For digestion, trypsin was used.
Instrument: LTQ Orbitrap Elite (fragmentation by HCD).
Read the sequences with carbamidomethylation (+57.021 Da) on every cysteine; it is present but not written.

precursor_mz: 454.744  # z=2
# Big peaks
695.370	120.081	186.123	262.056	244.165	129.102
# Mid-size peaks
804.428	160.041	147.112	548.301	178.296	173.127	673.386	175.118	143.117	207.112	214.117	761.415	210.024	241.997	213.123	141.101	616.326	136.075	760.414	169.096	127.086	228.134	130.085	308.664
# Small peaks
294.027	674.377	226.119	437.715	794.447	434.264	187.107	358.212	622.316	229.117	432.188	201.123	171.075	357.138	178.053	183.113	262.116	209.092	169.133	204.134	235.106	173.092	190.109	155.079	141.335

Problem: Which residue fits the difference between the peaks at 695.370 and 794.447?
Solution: The observed gap, 99.077, agrees with the residue mass of valine (V), 99.068.

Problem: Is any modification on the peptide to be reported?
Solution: None.

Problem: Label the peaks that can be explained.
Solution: [(147.112, "y1"), (434.264, "y4"), (548.301, "y5"), (695.370, "y6"), (794.447, "y7"), (214.117, "b2"), (129.102, "y1-H2O"), (130.085, "y1-NH3"), (186.123, "a2"), (169.096, "internal-SV-H2O"), (187.107, "internal-SV"), (262.116, "internal-FN"), (120.081, "imm F")]

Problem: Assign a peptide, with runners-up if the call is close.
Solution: NVFNTSVK (firm, 98%)

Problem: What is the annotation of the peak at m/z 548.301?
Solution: The identity of the m/z 548.301 peak is y5: the last 5 residues (NTSVK), charge 1+.